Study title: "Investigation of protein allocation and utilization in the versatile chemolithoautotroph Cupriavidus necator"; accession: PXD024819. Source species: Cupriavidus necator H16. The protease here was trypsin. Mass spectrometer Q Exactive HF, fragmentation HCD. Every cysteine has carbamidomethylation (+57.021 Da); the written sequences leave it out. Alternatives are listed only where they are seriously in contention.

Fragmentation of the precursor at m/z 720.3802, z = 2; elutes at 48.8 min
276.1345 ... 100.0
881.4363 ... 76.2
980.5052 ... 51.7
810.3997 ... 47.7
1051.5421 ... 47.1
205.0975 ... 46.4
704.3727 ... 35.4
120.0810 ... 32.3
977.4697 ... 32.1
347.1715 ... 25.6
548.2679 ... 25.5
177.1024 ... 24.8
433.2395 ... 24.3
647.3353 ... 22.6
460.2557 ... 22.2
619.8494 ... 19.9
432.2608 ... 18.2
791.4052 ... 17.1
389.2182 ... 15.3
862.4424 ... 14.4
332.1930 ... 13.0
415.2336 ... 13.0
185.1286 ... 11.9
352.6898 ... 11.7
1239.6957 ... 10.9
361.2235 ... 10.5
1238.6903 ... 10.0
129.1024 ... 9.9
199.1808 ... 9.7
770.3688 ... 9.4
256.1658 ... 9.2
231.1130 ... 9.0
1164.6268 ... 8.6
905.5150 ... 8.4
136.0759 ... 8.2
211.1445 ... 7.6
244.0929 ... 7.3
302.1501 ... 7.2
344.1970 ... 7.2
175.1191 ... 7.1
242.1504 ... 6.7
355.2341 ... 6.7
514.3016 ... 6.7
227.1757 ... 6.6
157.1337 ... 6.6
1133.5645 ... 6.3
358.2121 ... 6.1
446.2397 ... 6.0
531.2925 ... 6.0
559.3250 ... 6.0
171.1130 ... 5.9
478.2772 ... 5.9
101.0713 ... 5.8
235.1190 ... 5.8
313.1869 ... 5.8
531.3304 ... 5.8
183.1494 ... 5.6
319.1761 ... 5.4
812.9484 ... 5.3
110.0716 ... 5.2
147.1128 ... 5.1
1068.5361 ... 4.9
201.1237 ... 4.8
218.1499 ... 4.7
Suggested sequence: GFALAVAYVDTNAK (0.99)
Precursor error: +0.2 ppm | Matched intensity: 67% | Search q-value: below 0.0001 | Protein match: Hypothetical membrane associated protein (H16_A0319, Q0KEV1) | Residues: 226-239 | Protein's organism: Cupriavidus necator | Neutral mass: 1438.746 Da
Peak assignments:
- 147.1128: y1
- 218.1499: y2
- 332.1930: y3
- 433.2395: y4
- 548.2679: y5
- 647.3353: y6
- 810.3997: y7
- 881.4363: y8
- 980.5052: y9
- 1051.5421: y10
- 1164.6268: y11
- 205.0975: b2
- 276.1345: b3
- 389.2182: b4
- 460.2557: b5
- 559.3250: b6
- 129.1024: y1-H2O
- 201.1237: y2-NH3
- 415.2336: y4-H2O
- 177.1024: a2
- 361.2235: a4
- 432.2608: a5
- 531.3304: a6
- 157.1337: AL-CO internal
- 171.1130: AV internal
- 185.1286: AL internal
- 242.1504: AVA internal
- 256.1658: ALA internal
- 355.2341: ALAV internal
- 120.0810: Imm-F
- 136.0759: Imm-Y